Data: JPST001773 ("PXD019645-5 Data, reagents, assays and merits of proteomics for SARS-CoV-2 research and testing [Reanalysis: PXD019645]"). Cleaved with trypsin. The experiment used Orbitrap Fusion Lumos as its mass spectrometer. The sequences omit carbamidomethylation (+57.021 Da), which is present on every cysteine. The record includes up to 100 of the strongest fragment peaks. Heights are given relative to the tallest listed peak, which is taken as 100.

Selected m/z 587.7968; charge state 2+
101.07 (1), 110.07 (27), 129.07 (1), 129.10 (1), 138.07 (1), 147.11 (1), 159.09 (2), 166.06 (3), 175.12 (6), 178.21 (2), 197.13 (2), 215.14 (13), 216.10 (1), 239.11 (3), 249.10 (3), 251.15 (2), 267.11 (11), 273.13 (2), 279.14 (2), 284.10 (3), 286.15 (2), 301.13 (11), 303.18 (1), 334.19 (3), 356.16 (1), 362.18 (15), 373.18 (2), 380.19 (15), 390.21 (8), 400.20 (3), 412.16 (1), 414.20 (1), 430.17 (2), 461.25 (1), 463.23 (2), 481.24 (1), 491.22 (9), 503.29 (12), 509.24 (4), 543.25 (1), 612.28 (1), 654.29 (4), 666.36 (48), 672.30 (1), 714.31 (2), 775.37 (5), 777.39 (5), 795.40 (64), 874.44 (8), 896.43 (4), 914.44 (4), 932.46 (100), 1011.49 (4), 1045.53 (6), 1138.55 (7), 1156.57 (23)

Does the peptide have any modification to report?
No modification to report.

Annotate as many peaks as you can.
  932.46 y7
  795.40 y6
  666.36 y5
  110.07 H immonium
  362.18 b3-H2O
  380.19 b3
  215.14 a2
  503.29 y4
  267.11 int. HE
  491.22 b4-H2O
  390.21 y3
  175.12 y1
  1045.53 y8
  777.39 y6-H2O
  654.29 b5-H2O
  509.24 b4
  914.44 y7-H2O
  249.10 int. HE-H2O
  239.11 int. HE-CO
  251.15 int. IH
  373.18 y3-NH3
  430.17 int. HEY
  286.15 y2-NH3
  303.18 y2
  543.25 int. IHEY
  672.30 b5
  412.16 int. HEY-H2O
  101.07 Q immonium
  481.24 a4
  216.10 int. SQ

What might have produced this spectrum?
EIHEYLSQR
Confidence: high

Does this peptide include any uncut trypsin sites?
None were missed.